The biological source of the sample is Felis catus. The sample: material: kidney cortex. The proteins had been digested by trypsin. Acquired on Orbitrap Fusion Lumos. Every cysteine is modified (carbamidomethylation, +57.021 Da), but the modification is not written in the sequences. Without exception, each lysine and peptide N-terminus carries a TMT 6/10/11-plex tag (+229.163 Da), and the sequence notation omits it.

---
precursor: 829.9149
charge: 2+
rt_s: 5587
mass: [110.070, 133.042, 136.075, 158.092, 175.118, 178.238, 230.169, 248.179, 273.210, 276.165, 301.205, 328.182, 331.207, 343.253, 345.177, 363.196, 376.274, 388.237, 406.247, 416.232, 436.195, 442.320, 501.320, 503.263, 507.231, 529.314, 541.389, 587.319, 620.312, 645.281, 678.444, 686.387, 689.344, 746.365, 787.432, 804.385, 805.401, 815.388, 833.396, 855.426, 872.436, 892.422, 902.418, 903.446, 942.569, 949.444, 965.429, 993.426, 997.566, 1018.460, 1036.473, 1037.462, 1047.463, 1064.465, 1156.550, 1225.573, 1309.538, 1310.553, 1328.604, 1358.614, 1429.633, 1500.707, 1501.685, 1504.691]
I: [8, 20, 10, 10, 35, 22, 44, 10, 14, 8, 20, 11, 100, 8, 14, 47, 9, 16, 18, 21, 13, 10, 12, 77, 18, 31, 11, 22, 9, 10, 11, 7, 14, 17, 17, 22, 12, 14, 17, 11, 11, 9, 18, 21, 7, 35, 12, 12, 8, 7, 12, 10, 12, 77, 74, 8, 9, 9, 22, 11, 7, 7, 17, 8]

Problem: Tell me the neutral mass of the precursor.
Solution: Take the m/z, subtract 1.00728, multiply what remains by 2, and you get 1657.815 Da.

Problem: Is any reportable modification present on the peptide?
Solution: Yes, the peptide carries deamidation on N3.

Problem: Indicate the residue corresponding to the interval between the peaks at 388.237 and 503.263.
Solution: Difference 115.026, in line with asparagine (N) with deamidation (residue mass 115.027).

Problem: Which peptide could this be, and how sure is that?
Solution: ASN[Deamidated]TAEVYFDGVR
Probability: 99%
Also possible: none close

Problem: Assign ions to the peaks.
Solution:
y3: 331.21
b3: 503.26
y10: 1156.55
intact tag: 230.17
y1: 175.12
b6: 804.39
b10: 1328.60
b7: 903.45
b1: 301.21
b2: 388.24
a1: 273.21
y7: 855.43
y12: 1358.61
Y immonium: 136.08
y1-NH3: 158.09

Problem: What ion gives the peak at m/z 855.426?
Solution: m/z 855.426, ion y7, the last 7 residues (VYFDGVR), charge 1+.